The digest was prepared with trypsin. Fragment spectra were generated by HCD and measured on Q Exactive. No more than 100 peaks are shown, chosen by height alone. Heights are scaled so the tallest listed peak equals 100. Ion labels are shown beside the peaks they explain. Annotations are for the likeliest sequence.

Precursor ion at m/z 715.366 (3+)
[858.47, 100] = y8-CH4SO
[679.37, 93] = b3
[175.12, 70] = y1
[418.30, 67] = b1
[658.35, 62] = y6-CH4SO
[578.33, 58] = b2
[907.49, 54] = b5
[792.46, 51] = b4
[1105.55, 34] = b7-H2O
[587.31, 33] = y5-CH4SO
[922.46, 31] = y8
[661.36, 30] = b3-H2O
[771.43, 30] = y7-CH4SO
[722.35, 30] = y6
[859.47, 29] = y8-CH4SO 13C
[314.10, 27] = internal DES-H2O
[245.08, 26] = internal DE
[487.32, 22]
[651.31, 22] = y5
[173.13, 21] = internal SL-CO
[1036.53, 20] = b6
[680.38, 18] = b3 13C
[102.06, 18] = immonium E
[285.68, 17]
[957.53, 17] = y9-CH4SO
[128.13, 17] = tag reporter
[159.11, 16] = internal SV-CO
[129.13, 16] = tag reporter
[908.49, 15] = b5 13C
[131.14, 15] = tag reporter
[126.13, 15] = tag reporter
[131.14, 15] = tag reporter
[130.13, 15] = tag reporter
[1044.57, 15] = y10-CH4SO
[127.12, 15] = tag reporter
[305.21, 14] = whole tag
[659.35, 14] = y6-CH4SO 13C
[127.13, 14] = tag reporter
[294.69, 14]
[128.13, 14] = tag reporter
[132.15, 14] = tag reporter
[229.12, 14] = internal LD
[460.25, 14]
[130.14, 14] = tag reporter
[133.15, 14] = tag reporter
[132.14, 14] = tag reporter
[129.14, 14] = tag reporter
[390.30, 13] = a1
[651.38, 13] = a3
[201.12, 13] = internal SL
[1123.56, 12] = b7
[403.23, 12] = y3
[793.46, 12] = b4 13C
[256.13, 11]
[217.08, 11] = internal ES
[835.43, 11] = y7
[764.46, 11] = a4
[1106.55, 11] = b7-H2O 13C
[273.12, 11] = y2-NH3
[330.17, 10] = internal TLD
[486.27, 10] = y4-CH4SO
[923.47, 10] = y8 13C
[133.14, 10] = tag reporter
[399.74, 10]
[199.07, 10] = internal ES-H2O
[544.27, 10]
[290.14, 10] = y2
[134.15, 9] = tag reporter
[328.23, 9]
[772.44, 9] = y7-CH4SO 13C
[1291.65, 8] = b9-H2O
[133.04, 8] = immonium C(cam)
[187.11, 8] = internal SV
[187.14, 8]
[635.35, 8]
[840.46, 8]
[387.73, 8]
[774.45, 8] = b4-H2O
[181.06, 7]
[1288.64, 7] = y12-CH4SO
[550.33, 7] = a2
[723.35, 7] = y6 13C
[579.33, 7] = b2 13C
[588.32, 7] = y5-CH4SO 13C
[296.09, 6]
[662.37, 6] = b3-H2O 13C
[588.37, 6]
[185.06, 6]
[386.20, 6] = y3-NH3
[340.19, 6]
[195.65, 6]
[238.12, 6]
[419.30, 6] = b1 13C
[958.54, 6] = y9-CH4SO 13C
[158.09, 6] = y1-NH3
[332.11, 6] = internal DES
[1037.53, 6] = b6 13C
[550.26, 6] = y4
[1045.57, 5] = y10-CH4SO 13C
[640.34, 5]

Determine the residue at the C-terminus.
Arginine, symbol R.

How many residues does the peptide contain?
16 residues long.

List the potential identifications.
[TMTpro]-LC[Carbamidomethyl]TLDESVSLATM[Oxidation]IDR (very high, 99%)

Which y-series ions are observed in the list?
y1, y2, y3, y4, y5, y6, y7 and y8.

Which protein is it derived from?
NIF3-like protein 1 (NIF3L1, Q9GZT8), residues 253 to 268.